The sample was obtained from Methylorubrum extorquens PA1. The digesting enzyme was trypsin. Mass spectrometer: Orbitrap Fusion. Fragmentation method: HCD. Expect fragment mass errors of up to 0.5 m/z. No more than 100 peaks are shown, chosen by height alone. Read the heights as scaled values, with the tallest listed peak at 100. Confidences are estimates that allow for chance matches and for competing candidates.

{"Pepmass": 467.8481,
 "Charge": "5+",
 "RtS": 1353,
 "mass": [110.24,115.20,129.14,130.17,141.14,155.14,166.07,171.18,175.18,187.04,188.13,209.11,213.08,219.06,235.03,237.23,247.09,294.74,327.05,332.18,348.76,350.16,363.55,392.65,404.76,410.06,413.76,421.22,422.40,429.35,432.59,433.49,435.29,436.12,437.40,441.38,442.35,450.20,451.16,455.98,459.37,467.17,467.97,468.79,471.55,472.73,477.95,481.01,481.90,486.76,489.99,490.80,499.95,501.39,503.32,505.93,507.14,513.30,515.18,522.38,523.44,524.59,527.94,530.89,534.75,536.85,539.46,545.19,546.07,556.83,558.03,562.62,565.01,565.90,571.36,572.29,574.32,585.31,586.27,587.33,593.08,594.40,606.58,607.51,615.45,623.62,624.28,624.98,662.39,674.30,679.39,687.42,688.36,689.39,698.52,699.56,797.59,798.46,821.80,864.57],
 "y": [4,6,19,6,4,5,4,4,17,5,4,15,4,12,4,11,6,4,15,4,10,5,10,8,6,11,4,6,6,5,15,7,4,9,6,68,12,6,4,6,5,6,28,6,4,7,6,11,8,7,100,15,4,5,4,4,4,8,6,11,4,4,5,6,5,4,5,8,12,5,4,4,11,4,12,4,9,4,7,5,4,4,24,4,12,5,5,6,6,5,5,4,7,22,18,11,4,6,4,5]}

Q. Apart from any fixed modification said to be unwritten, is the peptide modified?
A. Nope.

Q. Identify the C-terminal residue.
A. R = arginine.

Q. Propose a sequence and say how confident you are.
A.
- ADAKTEREAVGTQPPGRPLGER (98%)

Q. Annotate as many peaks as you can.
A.
y1	175.18
b2	187.04
y7(2+)	392.65
y8(2+)	441.38
y9(2+)	489.99
b11(2+)	565.01
y5	571.36
y5 isotope	572.29
y16(3+)	574.32
b12-H2O(2+)	606.58
b12(2+)	615.45

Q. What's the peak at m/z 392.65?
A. The signal at m/z 392.65 is annotated y7(2+): the last 7 residues (GRPLGER), charge 2+.

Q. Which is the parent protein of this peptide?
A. Uncharacterized protein (BK022_25330, A0A1S1P0F8), residues 2 to 23.

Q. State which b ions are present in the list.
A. b2, b11 and b12.